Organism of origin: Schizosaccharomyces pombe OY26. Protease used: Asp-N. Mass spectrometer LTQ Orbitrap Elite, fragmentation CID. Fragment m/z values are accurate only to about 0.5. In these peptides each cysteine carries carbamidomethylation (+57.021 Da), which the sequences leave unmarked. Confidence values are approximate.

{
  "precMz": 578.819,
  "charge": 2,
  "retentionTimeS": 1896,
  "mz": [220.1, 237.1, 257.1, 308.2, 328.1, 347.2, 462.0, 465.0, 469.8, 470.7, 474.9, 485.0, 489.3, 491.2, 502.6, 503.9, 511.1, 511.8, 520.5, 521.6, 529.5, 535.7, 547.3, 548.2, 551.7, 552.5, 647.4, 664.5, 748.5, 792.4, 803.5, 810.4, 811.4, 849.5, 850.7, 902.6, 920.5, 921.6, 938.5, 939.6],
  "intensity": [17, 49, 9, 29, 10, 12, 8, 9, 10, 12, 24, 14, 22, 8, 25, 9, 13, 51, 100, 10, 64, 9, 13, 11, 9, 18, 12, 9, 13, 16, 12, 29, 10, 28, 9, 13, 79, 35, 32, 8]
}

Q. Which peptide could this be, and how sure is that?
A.
- VHATTATQKTV - almost certain, 99%

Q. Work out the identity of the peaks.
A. 237.1 is b2; 308.2 is b3; 347.2 is y3; 520.5 is b10++ or y10-H2O++; 529.5 is y10++; 647.4 is y6; 748.5 is y7; 792.4 is b8-H2O; 810.4 is b8; 811.4 is b8 isotope; 849.5 is y8; 920.5 is y9; 921.6 is y9 isotope; 938.5 is b9; 939.6 is b9 isotope